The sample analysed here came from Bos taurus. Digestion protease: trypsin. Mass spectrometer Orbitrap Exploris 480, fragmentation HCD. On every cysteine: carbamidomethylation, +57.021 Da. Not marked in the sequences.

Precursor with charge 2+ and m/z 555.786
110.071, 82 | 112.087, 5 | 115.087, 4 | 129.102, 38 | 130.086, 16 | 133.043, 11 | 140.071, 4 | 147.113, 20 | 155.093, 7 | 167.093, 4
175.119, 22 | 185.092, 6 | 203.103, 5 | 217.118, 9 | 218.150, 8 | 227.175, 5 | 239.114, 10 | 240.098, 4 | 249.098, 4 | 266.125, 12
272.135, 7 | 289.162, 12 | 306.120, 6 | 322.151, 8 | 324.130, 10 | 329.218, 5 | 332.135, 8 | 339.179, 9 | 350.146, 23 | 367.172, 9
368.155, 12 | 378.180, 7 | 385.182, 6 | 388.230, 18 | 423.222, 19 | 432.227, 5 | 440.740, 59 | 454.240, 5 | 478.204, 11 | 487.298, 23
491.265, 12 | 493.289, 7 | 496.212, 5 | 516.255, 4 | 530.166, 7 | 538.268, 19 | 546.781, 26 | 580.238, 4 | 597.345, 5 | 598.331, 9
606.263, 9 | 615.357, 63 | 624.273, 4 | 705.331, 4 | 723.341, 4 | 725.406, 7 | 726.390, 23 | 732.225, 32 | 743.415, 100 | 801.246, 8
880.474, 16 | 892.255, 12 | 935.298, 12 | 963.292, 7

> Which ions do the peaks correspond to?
{"y1 +R": 175.119, "y2 +N": 289.162, "y3 +V": 388.230, "y4 +V": 487.298, "y5 +Q": 615.357, "y6 +Q": 743.415, "y7 +H": 880.474, "y7++": 440.740, "y8++ +T": 491.265, "b3 +ETH": 368.155, "b4 +Q": 496.212, "b5 +Q": 624.273, "b6 +V": 723.341, "y2-NH3": 272.135, "y5-NH3": 598.331, "y6-NH3": 726.390, "y7-NH3++": 432.227, "b3-H2O": 350.146, "b4-H2O": 478.204, "b4-NH3++": 240.098, "b5-H2O": 606.263, "b6-H2O": 705.331, "a2": 203.103, "precursor-H2O++": 546.781, "internal TH": 239.114, "internal HQ": 266.125, "internal THQ": 367.172, "imm. H": 110.071, "imm. R-NH3": 112.087}

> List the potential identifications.
1) ETHQQVVNR: 99%

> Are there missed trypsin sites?
No site was missed.

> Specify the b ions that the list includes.
b3, b4, b5 and b6.